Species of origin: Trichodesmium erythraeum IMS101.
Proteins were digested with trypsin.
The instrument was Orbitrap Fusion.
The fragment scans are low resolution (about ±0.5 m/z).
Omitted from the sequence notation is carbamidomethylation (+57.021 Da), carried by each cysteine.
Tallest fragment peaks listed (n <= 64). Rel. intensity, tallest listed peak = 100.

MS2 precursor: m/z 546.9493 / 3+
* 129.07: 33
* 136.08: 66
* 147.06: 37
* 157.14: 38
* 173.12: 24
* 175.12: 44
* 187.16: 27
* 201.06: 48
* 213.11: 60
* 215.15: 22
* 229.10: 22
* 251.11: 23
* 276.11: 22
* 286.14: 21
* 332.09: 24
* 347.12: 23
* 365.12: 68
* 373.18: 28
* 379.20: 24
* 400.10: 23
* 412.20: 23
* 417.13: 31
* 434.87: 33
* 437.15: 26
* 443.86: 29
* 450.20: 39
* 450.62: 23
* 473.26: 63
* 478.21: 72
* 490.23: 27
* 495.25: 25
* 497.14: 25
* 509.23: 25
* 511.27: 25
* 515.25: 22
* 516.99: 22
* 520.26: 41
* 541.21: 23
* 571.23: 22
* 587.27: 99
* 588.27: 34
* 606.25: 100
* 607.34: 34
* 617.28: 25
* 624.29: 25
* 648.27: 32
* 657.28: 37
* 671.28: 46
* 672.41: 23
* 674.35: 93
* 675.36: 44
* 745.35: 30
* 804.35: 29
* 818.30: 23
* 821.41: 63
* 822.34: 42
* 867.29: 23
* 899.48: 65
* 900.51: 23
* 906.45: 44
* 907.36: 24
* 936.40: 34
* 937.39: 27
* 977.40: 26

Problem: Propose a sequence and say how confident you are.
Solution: {"NLHLQPDFSNANLR": 0.99}

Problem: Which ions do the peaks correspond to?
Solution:
mz,ion
175.12,y1
347.12,b3-H2O
365.12,b3
473.26,y4
478.21,b4
541.21,p-H2O+++
587.27,y5
588.27,y5 iso1
606.25,b5
607.34,b5 iso1
674.35,y6
675.36,y6 iso1
804.35,y7-NH3
818.30,b7
821.41,y7
822.34,y7 iso1
936.40,y8

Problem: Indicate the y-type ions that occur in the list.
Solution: y1, y4, y5, y6, y7 and y8.

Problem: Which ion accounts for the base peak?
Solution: The ion b5 gives the peak at m/z 606.25; it corresponds to the first 5 residues (NLHLQ), charge 1+.